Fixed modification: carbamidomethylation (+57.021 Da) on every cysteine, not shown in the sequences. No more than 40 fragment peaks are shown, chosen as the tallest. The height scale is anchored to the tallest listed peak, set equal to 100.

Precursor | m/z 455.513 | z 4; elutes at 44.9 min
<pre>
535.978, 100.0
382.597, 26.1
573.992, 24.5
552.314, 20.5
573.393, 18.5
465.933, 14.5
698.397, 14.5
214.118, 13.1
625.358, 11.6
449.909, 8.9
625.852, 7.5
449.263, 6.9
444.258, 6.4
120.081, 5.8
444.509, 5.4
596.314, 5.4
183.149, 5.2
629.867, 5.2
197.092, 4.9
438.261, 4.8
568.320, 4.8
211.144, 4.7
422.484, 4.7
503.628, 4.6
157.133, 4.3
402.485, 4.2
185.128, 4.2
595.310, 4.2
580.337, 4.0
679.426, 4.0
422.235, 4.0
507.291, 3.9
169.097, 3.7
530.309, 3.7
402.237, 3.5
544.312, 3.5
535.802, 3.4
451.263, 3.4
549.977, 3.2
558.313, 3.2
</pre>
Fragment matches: 580.337 is y9²⁺, 629.867 is y10²⁺, 698.397 is y11²⁺, 465.933 is y11³⁺, 503.628 is y12³⁺, 535.978 is y13³⁺, 402.237 is y13⁴⁺, 573.992 is y14³⁺, 214.118 is b2, 197.092 is b2-NH3, 183.149 is PL-CO internal, 211.144 is PL internal, 402.485 is y13⁴⁺ isotope
Best candidate: VNPLHVDSTWLLLRR
Est. probability: 90%
Mods: none
Elemental formula: C83H135N25O21
Calculated mass: 1818.0264 Da
Matched intensity: 52%
Bond coverage: 6 of 14
Precursor neutral mass: 1818.023 Da

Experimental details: Conditions of this sample: run type: standard. The experiment used HCD for fragmentation. Origin: chemical peptide synthesis.